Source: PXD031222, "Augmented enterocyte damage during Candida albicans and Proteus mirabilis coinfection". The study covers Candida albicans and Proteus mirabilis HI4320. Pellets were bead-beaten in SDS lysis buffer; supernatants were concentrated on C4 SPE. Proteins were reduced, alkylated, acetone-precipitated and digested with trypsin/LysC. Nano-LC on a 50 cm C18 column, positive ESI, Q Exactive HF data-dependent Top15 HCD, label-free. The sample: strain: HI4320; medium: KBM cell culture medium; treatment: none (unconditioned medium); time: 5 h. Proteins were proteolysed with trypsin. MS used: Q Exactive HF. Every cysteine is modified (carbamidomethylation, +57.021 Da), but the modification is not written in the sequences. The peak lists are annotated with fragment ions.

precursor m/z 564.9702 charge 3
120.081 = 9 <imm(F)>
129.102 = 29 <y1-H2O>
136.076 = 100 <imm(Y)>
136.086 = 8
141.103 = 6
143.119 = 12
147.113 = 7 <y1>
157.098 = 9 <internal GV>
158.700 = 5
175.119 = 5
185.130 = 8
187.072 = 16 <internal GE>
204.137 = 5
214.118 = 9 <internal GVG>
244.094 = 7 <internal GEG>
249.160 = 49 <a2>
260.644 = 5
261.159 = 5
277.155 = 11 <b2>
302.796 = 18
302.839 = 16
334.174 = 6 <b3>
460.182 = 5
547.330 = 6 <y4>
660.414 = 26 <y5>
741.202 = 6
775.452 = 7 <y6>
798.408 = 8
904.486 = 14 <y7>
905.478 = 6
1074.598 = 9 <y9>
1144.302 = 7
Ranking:
1) YIGVGEGIEDLRPFK, near certain
Modified residues: none
Elemental formula: C78H121N19O23
Theoretical neutral mass: 1691.8883 Da
Backbone bonds with an ion: 8 of 14
From protein: Signal recognition particle receptor FtsY (ftsY, B4EX04)
Residues: 585-599
Protein's organism: Proteus mirabilis
Measured neutral mass: 1691.889 Da
Residues the ladder does not order: Y1-I2, V4-E6, G7-I8, R12-F14